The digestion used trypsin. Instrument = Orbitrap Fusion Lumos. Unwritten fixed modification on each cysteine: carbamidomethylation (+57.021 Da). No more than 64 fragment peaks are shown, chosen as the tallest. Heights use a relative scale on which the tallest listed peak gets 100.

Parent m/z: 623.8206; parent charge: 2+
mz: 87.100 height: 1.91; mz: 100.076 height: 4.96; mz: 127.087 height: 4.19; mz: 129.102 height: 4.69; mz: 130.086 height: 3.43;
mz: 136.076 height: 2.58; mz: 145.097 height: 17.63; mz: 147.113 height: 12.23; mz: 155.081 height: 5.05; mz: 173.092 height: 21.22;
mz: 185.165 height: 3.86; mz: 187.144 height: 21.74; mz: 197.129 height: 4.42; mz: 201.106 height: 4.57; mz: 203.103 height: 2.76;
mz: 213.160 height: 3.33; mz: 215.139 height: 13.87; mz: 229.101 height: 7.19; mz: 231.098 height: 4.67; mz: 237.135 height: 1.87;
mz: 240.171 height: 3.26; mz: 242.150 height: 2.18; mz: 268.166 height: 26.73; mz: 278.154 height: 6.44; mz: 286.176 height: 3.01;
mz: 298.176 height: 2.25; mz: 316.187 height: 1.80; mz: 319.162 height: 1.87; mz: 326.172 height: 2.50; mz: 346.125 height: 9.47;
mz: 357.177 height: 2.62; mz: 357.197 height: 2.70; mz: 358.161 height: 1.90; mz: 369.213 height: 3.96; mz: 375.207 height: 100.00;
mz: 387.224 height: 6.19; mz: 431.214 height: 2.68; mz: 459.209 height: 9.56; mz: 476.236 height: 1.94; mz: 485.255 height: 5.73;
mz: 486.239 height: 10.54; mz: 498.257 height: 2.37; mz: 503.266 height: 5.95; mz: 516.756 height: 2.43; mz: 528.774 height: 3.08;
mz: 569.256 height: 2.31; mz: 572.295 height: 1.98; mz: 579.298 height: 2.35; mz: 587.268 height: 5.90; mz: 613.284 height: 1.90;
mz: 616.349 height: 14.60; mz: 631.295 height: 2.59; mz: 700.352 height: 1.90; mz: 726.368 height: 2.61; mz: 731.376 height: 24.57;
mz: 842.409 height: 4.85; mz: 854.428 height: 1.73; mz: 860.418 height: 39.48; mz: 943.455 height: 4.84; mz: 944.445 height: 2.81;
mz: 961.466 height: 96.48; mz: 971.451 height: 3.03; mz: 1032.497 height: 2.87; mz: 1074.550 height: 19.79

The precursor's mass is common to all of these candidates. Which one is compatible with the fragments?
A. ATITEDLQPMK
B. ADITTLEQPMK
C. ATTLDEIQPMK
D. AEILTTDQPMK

It is A, ATITEDLQPMK.

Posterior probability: 99%
Fragment ions:
147.113  y1
278.154  y2
375.207  y3
503.266  y4
616.349  y5
731.376  y6
860.418  y7
961.466  y8
1074.550  y9
173.092  b2
286.176  b3
387.224  b4
631.295  b6
129.102  y1-H2O
130.086  y1-NH3
357.197  y3-H2O
485.255  y4-H2O
486.239  y4-NH3
842.409  y7-H2O
943.455  y8-H2O
944.445  y8-NH3
528.774  y9-H2O^2+
579.298  y10-H2O^2+
155.081  b2-H2O
268.166  b3-H2O
369.213  b4-H2O
498.257  b5-H2O
613.284  b6-H2O
726.368  b7-H2O
854.428  b8-H2O
145.097  a2
187.144  TI-CO internal
197.129  TI-H2O internal
201.106  PM-CO internal
203.103  TE-CO internal
215.139  TI internal
229.101  PM internal
231.098  TE internal
242.150  LQ internal
298.176  TIT-H2O internal
316.187  TIT internal
346.125  TED internal
357.177  DLQ internal
358.161  EDL internal
459.209  ITED internal